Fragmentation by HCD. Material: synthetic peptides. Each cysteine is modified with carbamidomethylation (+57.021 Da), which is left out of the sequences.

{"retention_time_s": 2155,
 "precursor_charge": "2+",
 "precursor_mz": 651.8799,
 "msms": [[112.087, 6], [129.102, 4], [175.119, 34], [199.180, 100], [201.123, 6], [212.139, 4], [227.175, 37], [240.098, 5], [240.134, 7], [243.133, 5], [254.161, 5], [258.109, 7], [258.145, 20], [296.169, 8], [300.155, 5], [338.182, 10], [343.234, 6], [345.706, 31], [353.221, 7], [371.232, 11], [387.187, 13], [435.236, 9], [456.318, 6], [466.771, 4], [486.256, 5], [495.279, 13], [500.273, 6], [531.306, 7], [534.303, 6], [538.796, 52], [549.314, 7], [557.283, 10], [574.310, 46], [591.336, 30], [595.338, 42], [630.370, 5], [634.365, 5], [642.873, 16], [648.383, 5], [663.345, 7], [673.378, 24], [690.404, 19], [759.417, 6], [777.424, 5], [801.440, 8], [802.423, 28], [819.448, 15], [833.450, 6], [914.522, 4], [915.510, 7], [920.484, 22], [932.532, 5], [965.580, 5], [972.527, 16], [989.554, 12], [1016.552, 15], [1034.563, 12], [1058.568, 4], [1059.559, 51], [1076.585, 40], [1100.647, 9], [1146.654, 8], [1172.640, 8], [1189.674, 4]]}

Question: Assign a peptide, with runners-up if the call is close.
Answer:
1) LLSGLEVPRYR	secure, 99%

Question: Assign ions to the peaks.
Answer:
mz,ion
112.087,imm R-NH3
175.119,y1
199.180,a2
201.123,LS internal
227.175,b2
240.134,LSG-H2O internal
243.133,LE internal
254.161,PR internal
258.145,LSG internal
300.155,GLE internal
338.182,y2
343.234,a4
345.706,y5^2+
353.221,b4-H2O
371.232,b4
387.187,SGLE internal
466.771,y7^2+
495.279,y8^2+
538.796,y9^2+
574.310,y4-NH3
591.336,y4
595.338,y10^2+
642.873,precursor-H2O^2+
673.378,y5-NH3
690.404,y5
801.440,y6-H2O
802.423,y6-NH3
819.448,y6
914.522,y7-H2O
915.510,y7-NH3
932.532,y7
965.580,b9
972.527,y8-NH3
989.554,y8
1058.568,y9-H2O
1059.559,y9-NH3
1076.585,y9
1172.640,y10-NH3
1189.674,y10